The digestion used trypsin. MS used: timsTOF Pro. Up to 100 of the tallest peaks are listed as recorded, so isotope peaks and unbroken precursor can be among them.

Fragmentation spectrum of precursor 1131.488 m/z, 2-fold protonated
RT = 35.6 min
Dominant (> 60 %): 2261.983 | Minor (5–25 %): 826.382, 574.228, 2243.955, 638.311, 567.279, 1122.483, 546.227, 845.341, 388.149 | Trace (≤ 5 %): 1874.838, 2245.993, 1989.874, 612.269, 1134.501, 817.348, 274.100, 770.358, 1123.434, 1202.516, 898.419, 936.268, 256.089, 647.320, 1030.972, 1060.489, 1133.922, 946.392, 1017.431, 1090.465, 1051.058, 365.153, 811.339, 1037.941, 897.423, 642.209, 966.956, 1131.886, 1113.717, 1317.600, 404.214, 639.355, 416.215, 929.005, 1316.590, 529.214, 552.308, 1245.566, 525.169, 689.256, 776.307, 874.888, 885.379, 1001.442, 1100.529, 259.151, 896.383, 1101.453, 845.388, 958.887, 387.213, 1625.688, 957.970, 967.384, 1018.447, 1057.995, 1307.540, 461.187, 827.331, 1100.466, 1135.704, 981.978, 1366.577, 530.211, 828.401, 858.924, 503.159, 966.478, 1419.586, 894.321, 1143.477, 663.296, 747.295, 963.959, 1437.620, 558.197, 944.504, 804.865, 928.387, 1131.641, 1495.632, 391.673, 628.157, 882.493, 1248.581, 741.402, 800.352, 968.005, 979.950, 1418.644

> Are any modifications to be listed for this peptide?
Yes, this peptide carries deamidation on N6.

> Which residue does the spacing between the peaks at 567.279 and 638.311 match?
The residue mass of alanine (A) is 71.037, which matches the gap of 71.032.

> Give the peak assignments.
256.089 (b3-NH3); 388.149 (b4); 404.214 (y3); 567.279 (y4); 574.228 (b5); 638.311 (y5); 689.256 (b6); 817.348 (a8); 826.382 (y7); 827.331 (b8-H2O); 845.341 (b8); 897.423 (y8); 928.387 (b9-H2O); 946.392 (b9); 1017.431 (b10); 1030.972 (y19++); 1060.489 (y9); 1122.483 (precursor-H2O++); 1202.516 (b12); 1245.566 (y11); 1316.590 (y12); 1317.600 (y12 13C); 1419.586 (b14-NH3); 1874.838 (y17); 1989.874 (y18); 2261.983 (precursor)

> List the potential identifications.
NSADWN[Deamidated]GVTANAYAGMAYEQK
Confidence in the match: 99%